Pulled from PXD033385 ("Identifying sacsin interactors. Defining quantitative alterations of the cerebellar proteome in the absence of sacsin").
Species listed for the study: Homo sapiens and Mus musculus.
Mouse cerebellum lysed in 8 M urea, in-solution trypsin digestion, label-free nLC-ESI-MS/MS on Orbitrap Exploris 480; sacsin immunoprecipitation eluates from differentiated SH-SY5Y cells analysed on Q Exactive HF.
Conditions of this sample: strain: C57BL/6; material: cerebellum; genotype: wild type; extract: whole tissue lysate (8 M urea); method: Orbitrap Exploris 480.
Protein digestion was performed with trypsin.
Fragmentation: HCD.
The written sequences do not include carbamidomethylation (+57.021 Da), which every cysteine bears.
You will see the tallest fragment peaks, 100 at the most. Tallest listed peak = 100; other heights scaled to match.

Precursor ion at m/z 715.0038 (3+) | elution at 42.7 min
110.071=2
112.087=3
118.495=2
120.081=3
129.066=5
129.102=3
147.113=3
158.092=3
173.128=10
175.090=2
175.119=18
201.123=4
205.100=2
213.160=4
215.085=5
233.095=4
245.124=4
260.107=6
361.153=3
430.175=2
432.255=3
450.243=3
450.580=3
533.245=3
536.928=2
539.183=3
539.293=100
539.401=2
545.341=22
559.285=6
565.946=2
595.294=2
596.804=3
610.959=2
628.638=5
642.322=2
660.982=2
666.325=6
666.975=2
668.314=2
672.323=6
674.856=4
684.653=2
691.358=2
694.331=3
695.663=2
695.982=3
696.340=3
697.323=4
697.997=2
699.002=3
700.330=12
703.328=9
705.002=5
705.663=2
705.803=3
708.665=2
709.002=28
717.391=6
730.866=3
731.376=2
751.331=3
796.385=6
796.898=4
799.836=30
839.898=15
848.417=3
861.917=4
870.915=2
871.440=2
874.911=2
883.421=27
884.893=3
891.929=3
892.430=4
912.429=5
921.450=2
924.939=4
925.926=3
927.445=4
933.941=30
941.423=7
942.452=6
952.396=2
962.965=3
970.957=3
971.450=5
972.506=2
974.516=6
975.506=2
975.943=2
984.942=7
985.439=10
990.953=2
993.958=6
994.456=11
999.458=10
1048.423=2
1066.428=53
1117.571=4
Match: GAMTSSMERDFGRGDIGLSR
Confidence: 0.99
Modifications: none; Formula: C86H143N29O31S2; Precursor mass error: -2.4 ppm; Matched intensity: 70%; Backbone bonds with an ion: 13 of 19; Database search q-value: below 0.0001; Species: Mus musculus; Neutral mass: 2141.990 Da; Residues whose order the peaks leave open: G1-A2, S6-E8, F11-R13, G14-D15
Peak identities: 112.09 [R-NH3 immonium], 120.08 [F immonium], 129.07 [b2], 158.09 [y1-NH3], 173.13 [internal LS-CO], 175.12 [y1], 201.12 [internal LS], 205.10 [internal MT-CO], 215.09 [internal MT-H2O], 233.10 [internal MT], 245.12 [y2-NH3], 260.11 [b3], 361.15 [b4], 430.18 [b5-H2O], 432.26 [y4], 539.29 [y10^2], 545.34 [y5], 596.80 [y11^2], 628.64 [y17^3], 672.32 [y18^3], 674.86 [y12^2], 709.00 [precursor-H2O^3], 717.39 [y7], 730.87 [y13-NH3^2], 796.39 [y14-NH3^2], 799.84 [b15^2], 839.90 [y15-NH3^2], 848.42 [y15^2], 883.42 [y16-NH3^2], 884.89 [b17^2], 891.93 [y16^2], 892.43 [y16^2 13C], 933.94 [y17-NH3^2], 941.42 [b18^2], 942.45 [y17^2], 975.94 [b19-H2O^2], 984.94 [b19^2], 985.44 [b19^2 13C], 999.46 [y18-NH3^2], 1048.42 [b10-H2O], 1066.43 [b10]